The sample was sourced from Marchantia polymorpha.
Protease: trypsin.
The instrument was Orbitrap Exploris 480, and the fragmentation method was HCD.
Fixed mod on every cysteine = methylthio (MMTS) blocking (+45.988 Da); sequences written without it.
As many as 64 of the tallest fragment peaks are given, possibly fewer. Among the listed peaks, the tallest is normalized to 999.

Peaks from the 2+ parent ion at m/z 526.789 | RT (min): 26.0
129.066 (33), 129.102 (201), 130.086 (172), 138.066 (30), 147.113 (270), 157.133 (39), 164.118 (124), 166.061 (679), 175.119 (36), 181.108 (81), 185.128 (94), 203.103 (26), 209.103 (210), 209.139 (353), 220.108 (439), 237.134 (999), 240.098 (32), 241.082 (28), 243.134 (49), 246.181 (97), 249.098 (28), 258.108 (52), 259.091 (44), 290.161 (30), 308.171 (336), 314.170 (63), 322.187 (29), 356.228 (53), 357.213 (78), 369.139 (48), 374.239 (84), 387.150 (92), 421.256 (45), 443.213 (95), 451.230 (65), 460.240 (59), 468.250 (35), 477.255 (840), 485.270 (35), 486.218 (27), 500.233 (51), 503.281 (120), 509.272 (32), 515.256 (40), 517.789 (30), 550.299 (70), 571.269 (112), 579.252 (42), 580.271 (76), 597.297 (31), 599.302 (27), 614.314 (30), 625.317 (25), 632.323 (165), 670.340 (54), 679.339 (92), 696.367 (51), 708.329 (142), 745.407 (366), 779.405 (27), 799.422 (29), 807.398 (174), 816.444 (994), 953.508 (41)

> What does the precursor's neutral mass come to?
It is 1051.563 Da, since (m/z − 1.00728) × 2 gives that value.

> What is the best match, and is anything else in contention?
VHALEEQVK
Est. probability: 0.99

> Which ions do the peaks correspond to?
ion	m/z
y1	147.11
y2	246.18
y3	374.24
y4	503.28
y5	632.32
y6	745.41
y7	816.44
y8	953.51
y8^2	477.26
b2	237.13
b3	308.17
b4	421.26
b5	550.30
b6	679.34
b7	807.40
y1-H2O	129.10
y1-NH3	130.09
y3-H2O	356.23
y3-NH3	357.21
y4-H2O	485.27
y5-H2O	614.31
y7-NH3	799.42
y8-H2O^2	468.25
b3-H2O	290.16
a2	209.14
a7	779.41
prec-H2O^2	517.79
int. AL-CO	157.13
int. HA-CO	181.11
int. AL	185.13
int. HA	209.10
int. EQ-H2O	240.10
int. EE-H2O	241.08
int. LE	243.13
int. EQ	258.11
int. EE	259.09
int. ALE	314.17
int. HAL	322.19
int. EEQ-H2O	369.14
int. EEQ	387.15
int. ALEE	443.21
int. HALE	451.23
int. EEQV	486.22
int. LEEQ	500.23

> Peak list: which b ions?
b2, b3, b4, b5, b6 and b7.

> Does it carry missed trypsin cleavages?
Zero missed sites.